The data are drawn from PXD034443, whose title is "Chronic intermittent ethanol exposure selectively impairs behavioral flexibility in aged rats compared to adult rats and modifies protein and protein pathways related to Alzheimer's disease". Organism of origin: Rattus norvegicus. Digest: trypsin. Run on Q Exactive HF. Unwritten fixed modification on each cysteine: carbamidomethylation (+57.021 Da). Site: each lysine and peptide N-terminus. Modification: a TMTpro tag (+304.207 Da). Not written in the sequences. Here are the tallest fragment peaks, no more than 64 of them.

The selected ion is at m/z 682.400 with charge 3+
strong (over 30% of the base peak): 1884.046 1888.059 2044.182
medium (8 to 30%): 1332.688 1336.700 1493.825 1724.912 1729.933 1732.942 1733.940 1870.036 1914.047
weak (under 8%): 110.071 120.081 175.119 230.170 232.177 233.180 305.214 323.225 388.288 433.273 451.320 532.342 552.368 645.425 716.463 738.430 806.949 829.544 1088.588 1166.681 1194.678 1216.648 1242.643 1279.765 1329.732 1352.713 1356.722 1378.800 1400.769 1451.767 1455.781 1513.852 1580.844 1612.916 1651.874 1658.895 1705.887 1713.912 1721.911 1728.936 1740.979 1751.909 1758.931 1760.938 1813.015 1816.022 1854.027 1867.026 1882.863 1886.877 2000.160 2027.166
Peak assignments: none made
Peptide: unidentified
Neutral mass: 2044.178 Da